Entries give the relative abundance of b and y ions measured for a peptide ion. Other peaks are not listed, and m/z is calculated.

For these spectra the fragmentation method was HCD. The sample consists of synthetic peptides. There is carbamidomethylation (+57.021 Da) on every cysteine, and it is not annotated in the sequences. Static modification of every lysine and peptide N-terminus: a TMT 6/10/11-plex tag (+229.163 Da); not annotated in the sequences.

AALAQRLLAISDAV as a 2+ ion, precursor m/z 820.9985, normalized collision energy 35
118.086	2	y(1)
189.123	5	y(2)
301.207	18	b(1)
304.150	2	y(3)
372.244	13	b(2)
391.182	3	y(4)
477.308	3	b(7)^2
485.328	15	b(3)
533.850	8	b(8)^2
556.366	8	b(4)
569.369	15	b(9)^2
625.911	18	b(10)^2
669.427	11	b(11)^2
684.424	5	b(5)
726.940	100	b(12)^2
762.459	18	b(13)^2
1066.693	3	b(8)
1137.731	5	b(9)
1156.668	6	y(11)
1269.753	3	y(12)
1340.790	6	y(13)

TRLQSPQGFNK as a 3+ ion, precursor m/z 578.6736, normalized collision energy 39
244.163	29	b(2)^2
300.705	6	b(3)^2
319.197	1	y(3)^2
331.218	6	b(1)
347.708	1	y(4)^2
364.734	27	b(4)^2
376.276	62	y(1)
408.250	32	b(5)^2
411.737	2	y(5)^2
456.777	13	b(6)^2
460.264	27	y(6)^2
487.319	10	b(2)
490.319	91	y(2)
503.780	4	y(7)^2
520.806	48	b(7)^2
549.317	37	b(8)^2
600.403	18	b(3)
622.851	17	b(9)^2
637.387	30	y(3)
679.873	18	b(10)^2
694.409	100	y(4)
702.401	4	y(10)^2
728.462	10	b(4)
815.494	12	b(5)
822.467	18	y(5)
919.520	27	y(6)
1006.552	6	y(7)
1040.605	5	b(7)
1097.626	6	b(8)
1134.610	2	y(8)
1244.695	3	b(9)
1247.695	1	y(9)
1358.738	3	b(10)

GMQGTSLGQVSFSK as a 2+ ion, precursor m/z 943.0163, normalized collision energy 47
287.192	100	b(1)
376.276	36	y(1)
418.232	67	b(2)
463.308	32	y(2)
546.291	43	b(3)
603.312	33	b(4)
610.376	13	y(3)
697.408	17	y(4)
704.360	21	b(5)
791.392	26	b(6)
796.477	6	y(5)
904.476	7	b(7)
961.497	11	b(8)
1089.556	8	b(9)